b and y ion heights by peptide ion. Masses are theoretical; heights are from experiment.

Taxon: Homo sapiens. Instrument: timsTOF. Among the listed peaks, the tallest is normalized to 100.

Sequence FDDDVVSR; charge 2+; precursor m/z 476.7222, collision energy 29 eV
1. 262.151 29 "y2"
2. 263.103 12 "b2"
3. 361.219 44 "y3"
4. 378.130 25 "b3"
5. 460.288 33 "y4"
6. 493.157 11 "b4"
7. 575.315 14 "y5"
8. 592.225 5 "b5"
9. 690.342 93 "y6"
10. 805.369 100 "y7"

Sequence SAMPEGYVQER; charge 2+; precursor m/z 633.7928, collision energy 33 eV
1. 290.117 2 "b3"
2. 304.162 3 "y2"
3. 387.170 1 "b4"
4. 432.220 9 "y3"
5. 516.212 1 "b5"
6. 531.289 13 "y4"
7. 573.234 1 "b6"
8. 694.352 11 "y5"
9. 736.297 2 "b7"
10. 751.373 46 "y6"
11. 835.365 1 "b8"
12. 880.416 27 "y7"
13. 977.469 100 "y8"
14. 1092.467 1 "b10"
15. 1108.509 6 "y9"

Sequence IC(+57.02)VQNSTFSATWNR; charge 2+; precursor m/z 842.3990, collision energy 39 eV
1. 274.122 100 "b2"
2. 289.162 35 "y2"
3. 373.190 39 "b3"
4. 475.241 88 "y3"
5. 501.249 64 "b4"
6. 576.289 24 "y4"
7. 615.292 47 "b5"
8. 647.326 62 "y5"
9. 702.324 74 "b6"
10. 734.358 89 "y6"
11. 803.372 70 "b7"
12. 881.426 74 "y7"
13. 950.440 39 "b8"
14. 982.474 67 "y8"
15. 1037.472 30 "b9"
16. 1069.506 41 "y9"
17. 1108.509 42 "b10"
18. 1183.549 57 "y10"
19. 1311.608 57 "y11"
20. 1395.636 28 "b12"

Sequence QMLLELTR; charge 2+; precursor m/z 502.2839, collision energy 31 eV
1. 260.106 17 "b2"
2. 276.167 20 "y2"
3. 373.190 9 "b3"
4. 389.251 18 "y3"
5. 518.293 95 "y4"
6. 631.377 67 "y5"
7. 744.461 100 "y6"
8. 875.502 23 "y7"